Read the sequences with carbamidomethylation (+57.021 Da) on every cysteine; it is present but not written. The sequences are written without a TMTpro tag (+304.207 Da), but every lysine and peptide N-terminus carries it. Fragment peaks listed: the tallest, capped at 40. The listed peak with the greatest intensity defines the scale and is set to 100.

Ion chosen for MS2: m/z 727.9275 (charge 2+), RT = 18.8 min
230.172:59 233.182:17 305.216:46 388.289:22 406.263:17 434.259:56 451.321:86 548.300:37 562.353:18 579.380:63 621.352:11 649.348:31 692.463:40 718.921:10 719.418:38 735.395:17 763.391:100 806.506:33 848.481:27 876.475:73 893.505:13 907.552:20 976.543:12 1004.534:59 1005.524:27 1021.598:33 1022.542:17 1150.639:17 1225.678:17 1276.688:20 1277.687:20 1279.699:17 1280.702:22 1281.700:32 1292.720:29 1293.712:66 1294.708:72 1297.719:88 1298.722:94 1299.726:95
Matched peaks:
ion	m/z
y1+	451.32
y2+	579.38
y3+	692.46
y4+	806.51
y5+	907.55
y6+	1021.60
b1+	434.26
b2+	548.30
b3+	649.35
b4+	763.39
b5+	876.48
b6+	1004.53
y2-NH3+	562.35
a1+	406.26
a3+	621.35
a4+	735.40
a5+	848.48
a6+	976.54
prec-H2O++	718.92
prec-NH3++	719.42
whole tag	305.22
Candidates: {"ENTNLQK": "99%"}
Modifications: only the fixed ones; Theoretical neutral mass: 1453.8386 Da; Share of listed intensity explained: 53%; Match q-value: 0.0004; From protein: Epidermal growth factor receptor substrate 15 (EPS15, P42566); Species: Homo sapiens; Order not fixed by the main ion series: none

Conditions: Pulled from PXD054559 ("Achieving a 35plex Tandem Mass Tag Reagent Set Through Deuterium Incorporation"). The sample material stems from Homo sapiens. Sample details: material: cells. Digestion: trypsin. Peptides were fragmented with HCD.